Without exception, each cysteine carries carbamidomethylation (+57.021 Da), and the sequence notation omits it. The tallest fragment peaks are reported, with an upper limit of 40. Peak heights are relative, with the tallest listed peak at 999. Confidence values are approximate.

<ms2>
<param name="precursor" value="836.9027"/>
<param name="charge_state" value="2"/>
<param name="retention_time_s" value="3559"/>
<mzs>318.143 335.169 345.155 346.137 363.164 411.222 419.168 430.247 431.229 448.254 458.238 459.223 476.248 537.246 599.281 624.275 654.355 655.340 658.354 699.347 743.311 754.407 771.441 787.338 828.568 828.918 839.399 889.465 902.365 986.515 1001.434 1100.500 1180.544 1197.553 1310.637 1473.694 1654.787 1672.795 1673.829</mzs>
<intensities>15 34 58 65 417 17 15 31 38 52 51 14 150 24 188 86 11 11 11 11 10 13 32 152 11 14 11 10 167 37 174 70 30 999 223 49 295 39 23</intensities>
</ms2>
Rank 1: QAYLPVVDYSTCTR, 99%
PTMs: only the fixed ones
Chemical formula: C73H113N19O24S
Calculated monoisotopic mass: 1671.7927 Da
Error: -1.1 ppm
Share of listed intensity explained: 85%
Bonds covered: 9 of 13
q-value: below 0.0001
Neutral mass: 1671.791 Da
Annotated peaks: 537.246 -> y4 | 624.275 -> y5 +S | 787.338 -> y6 +Y | 902.365 -> y7 +D | 1001.434 -> y8 +V | 1100.500 -> y9 +V | 1197.553 -> y10 +P | 599.281 -> y10++ | 1310.637 -> y11 +L | 1473.694 -> y12 +Y | 363.164 -> b3 +QAY | 476.248 -> b4 +L | 771.441 -> b7 +PVV | 419.168 -> y3-NH3 | 345.155 -> b3-H2O | 346.137 -> b3-NH3 | 458.238 -> b4-H2O | 459.223 -> b4-NH3 | 654.355 -> b6-H2O | 655.340 -> b6-NH3 | 754.407 -> b7-NH3 | 335.169 -> a3 | 448.254 -> a4 | 1672.795 -> prec | 411.222 -> int. PVVD

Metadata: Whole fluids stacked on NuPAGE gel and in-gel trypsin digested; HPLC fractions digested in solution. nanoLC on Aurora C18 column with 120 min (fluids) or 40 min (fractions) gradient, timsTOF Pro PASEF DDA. The proteins were cleaved with trypsin. Acquisition instrument: timsTOF Pro.